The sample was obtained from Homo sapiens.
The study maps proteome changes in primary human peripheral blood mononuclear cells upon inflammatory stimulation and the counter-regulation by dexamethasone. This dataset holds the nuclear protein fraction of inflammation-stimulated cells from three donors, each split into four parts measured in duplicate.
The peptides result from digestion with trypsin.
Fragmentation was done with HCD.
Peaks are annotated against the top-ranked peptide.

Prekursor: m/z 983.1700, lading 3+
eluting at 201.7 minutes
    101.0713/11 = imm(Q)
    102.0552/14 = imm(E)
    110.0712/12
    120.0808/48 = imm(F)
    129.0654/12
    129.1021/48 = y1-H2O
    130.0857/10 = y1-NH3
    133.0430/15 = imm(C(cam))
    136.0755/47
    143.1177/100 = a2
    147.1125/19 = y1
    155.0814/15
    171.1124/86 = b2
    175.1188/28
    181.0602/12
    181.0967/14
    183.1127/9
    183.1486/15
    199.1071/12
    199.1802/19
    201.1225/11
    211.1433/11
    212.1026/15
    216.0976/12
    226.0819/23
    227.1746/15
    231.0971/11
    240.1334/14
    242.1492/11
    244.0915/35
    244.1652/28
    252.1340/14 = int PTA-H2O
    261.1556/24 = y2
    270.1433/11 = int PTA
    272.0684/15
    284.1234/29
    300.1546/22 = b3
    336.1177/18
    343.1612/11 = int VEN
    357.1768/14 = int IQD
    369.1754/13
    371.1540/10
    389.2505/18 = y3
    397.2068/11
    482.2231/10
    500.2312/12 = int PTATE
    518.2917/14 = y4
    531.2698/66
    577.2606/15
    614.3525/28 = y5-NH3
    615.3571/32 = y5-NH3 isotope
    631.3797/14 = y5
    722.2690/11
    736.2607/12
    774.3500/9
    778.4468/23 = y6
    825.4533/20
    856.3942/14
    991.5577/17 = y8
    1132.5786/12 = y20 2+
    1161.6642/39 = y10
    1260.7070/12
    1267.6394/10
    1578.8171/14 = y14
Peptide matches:
#1 AVENPTATEIQDVC(cam)SAVGLNVFLEKNK as its M+1 isotope, probable, 90%
Modifications: carbamidomethylation on C14
Formula: C127H208N34O44S
Theoretical neutral mass: 2945.4804 Da
Intensity explained: 51%
Bond coverage: 12 of 26
Taxon: Homo sapiens
Observed mass: 2946.488 Da (M+1 peak)